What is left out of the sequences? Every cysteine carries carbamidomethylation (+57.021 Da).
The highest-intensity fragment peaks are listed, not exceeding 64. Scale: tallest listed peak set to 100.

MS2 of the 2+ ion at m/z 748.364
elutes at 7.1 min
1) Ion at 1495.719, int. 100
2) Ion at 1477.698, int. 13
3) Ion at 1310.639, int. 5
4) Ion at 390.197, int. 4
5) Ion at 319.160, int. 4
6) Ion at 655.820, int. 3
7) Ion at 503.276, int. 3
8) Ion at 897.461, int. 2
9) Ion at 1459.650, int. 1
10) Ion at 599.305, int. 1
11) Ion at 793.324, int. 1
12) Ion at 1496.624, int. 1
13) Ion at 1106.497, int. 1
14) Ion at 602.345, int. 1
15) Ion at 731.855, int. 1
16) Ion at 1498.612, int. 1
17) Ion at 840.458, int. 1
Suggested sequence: GQGGNNAGHTVIAN(deam)GK [0.85]
Mods: deamidation on N14; Molecular formula: C60H98N22O23; Explained intensity: 86%; Bonds covered: 8 of 15; Protein match: Adenylosuccinate synthetase (purA, B2UPQ6); Location: 32-47; Measured neutral mass: 1494.713 Da
Peak assignments: [(319.160, "y(3)"), (390.197, "y(4)"), (503.276, "y(5)"), (602.345, "y(6)"), (840.458, "y(8)"), (897.461, "y(9)"), (1310.639, "y(14)"), (655.820, "y(14)(2+)"), (793.324, "b(9)"), (1495.719, "parent")]

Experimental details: Origin (species): Akkermansia muciniphila ATCC BAA-835. Sample details: strain: ATCC BAA-835; treatment: monoculture; medium: BHI base medium; material: cell pellet; time: 24 h. Digestion was done with trypsin. The instrument in this experiment was timsTOF Pro.